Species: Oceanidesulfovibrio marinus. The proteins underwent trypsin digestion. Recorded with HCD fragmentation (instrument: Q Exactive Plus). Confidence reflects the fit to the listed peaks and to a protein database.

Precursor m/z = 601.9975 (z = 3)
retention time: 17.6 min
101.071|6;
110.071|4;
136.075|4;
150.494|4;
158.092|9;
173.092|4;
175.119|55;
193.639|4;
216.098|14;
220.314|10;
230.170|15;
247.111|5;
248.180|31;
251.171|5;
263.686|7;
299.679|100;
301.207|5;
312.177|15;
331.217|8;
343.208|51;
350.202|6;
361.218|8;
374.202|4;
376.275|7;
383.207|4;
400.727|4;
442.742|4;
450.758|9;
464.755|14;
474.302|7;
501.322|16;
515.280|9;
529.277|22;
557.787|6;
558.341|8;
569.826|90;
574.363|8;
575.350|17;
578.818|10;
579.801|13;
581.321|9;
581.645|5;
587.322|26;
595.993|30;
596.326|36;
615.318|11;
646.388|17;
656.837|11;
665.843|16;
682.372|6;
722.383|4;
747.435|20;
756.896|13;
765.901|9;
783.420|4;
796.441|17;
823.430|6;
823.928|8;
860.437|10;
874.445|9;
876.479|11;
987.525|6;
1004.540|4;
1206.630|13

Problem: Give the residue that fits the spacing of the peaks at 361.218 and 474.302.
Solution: A residue mass of 113.084, that of leucine or isoleucine (L/I), matches the observed gap of 113.084.

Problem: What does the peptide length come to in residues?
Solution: Number of residues: 14.

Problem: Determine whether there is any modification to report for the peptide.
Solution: Yes, it is modified: a TMT 6/10/11-plex tag on the N-terminus.

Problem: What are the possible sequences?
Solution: [+229.1629]-RPDTTQETATLSVR
Match probability: 0.99

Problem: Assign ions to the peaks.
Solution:
  101.071 imm Q
  158.092 y1-NH3
  173.092 int TA
  175.119 y1
  193.639 b1(2+)
  230.170 tag ion
  299.679 b3(2+)
  343.208 y3-H2O
  350.202 b4(2+)
  361.218 y3
  400.727 b5(2+)
  464.755 b6(2+)
  474.302 y4
  529.277 b7(2+)
  575.350 y5
  579.801 b8(2+)
  581.321 b3-NH3
  595.993 p-H2O(3+)
  596.326 p-NH3(3+)
  615.318 b9(2+)
  646.388 y6
  656.837 b10-H2O(2+)
  665.843 b10(2+)
  682.372 b4-NH3
  722.383 b11(2+)
  747.435 y7
  756.896 b12-H2O(2+)
  765.901 b12(2+)
  783.420 b5-NH3
  876.479 y8
  1004.540 y9
  1206.630 y11

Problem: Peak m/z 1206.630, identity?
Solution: m/z 1206.630, ion y11, the last 11 residues (TTQETATLSVR), charge 1+.